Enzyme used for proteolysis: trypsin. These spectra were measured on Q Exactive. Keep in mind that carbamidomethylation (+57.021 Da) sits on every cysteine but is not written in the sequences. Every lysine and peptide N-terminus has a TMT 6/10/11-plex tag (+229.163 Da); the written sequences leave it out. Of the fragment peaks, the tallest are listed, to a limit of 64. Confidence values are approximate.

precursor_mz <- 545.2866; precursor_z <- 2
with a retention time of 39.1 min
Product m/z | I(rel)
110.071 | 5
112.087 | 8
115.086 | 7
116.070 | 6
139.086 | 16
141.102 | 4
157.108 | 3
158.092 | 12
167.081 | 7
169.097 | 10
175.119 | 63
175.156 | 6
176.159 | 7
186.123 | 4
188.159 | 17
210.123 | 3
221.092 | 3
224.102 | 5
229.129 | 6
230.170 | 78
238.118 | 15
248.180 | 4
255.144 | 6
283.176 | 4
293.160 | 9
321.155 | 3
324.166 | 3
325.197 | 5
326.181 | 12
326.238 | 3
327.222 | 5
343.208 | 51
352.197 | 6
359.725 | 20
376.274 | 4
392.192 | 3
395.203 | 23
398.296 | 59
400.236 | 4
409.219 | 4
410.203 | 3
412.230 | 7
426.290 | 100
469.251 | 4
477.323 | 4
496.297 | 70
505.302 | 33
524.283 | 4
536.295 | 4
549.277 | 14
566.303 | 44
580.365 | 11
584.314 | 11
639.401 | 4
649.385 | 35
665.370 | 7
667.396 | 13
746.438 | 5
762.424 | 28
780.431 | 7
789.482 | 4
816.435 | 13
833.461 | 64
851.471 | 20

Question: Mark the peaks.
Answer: 175.119: y(1) +R | 343.208: y(3) +PA | 327.222: b(1) +P | 426.290: b(2) +V | 580.365: b(4) +PG | 157.108: y(1)-H2O | 158.092: y(1)-NH3 | 229.129: y(2)-NH3 | 325.197: y(3)-H2O | 326.181: y(3)-NH3 | 412.230: y(4)-H3PO4 | 469.251: y(5)-H3PO4 | 566.303: y(6)-H3PO4 | 665.370: y(7)-H3PO4 | 649.385: b(5)-H3PO4 | 746.438: b(6)-H3PO4 | 398.296: a(2) | 496.297: prec-H3PO4++ | 141.102: int PA-CO | 169.097: int PA | 112.087: R-NH3 immonium | 230.170: tag ion

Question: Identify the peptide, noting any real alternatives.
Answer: PVPGS(+79.97)PAR
Probability: 99%
Other contenders: none in contention

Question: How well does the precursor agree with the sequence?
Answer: The error is +0.4 ppm, given a calculated m/z of 545.2864.

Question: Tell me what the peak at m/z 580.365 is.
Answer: m/z 580.365 corresponds to b(4), i.e. the first 4 residues (PVPG), charge 1+.

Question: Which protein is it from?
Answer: Rootletin (CROCC, Q5TZA2), residues 1456 to 1463.